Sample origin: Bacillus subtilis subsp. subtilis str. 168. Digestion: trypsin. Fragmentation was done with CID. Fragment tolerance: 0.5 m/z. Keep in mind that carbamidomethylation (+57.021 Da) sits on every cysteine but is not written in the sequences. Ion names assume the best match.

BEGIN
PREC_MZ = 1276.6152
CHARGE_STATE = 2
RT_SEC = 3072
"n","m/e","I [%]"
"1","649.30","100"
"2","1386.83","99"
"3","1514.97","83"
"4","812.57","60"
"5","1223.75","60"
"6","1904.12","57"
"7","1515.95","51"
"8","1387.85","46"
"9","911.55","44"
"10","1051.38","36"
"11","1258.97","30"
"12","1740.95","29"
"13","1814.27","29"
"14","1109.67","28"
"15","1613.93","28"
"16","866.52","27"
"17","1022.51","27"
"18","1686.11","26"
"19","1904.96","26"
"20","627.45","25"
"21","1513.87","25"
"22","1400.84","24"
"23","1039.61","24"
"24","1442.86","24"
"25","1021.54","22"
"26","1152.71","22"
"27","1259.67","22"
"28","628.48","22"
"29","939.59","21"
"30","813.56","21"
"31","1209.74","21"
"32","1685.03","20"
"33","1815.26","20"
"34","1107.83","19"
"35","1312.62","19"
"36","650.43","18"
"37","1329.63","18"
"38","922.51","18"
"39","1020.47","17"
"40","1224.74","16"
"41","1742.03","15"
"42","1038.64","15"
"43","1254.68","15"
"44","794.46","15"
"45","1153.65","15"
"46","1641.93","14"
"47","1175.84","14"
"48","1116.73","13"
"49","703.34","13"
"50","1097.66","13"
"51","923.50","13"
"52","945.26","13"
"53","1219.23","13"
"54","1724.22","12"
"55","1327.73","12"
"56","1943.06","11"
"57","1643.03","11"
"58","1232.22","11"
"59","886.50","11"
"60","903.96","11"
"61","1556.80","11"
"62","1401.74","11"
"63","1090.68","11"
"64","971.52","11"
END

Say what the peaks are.
649.30	y5
812.57	y6 +Y
911.55	y7 +V
1039.61	y8 +Q
1152.71	y9 +L
1223.75	y10 +A
1386.83	y11 +Y
1514.97	y12 +K
1613.93	y13 +V
1685.03	y14 +A
1814.27	y15 +E
1943.06	y16 +E
939.59	b9
1038.64	b10 +V
1329.63	b12 +KY
1400.84	b13 +A
1513.87	b14 +L
1641.93	b15 +Q
1740.95	b16 +V
1904.12	b17 +Y
794.46	y6-H2O
1022.51	y8-NH3
922.51	b9-NH3
1020.47	b10-H2O
1312.62	b12-NH3
1021.54	b10-NH3 or y8-H2O
650.43	y5 iso1
813.56	y6 iso1
923.50	b9-NH3 iso1
1153.65	y9 iso1
1224.74	y10 iso1
1387.85	y11 iso1
1401.74	b13 iso1
1515.95	y12 iso1
1643.03	b15 iso1
1742.03	b16 iso1
1815.26	y15 iso1
1904.96	b17 iso1

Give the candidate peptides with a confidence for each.
1. NSSASYEEAVKYALQVYPEEFK [confident]